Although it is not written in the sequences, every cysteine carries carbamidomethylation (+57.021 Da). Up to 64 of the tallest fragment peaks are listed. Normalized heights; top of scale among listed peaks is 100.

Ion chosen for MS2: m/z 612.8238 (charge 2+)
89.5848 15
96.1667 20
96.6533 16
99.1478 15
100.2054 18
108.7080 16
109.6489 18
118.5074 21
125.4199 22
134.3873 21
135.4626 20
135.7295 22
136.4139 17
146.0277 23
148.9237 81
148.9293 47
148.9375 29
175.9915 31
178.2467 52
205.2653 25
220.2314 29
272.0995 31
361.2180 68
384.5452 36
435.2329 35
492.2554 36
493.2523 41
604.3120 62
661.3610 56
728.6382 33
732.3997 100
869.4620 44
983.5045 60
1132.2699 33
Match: LQNHAGKDSVR (very strong)
Elemental formula: C50H85N19O17 | Calculated mass: 1223.6371 Da | Backbone bonds with an ion: 5 of 10 | Measured neutral mass: 1223.633 Da
Annotated peaks: 732.3997 -> y_7, 361.2180 -> y_3, 604.3120 -> prec-NH3++, 983.5045 -> y_9, 661.3610 -> y_6, 869.4620 -> y_8, 493.2523 -> b_4, 492.2554 -> y_9++, 435.2329 -> y_8++

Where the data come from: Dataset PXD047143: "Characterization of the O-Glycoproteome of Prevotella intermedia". Organism of origin: Prevotella intermedia ATCC 25611 = DSM 20706. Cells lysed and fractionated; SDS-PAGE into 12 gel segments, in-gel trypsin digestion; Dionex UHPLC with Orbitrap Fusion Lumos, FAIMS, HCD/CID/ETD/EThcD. For digestion, trypsin was used. The experiment used Orbitrap Fusion Lumos as its mass spectrometer.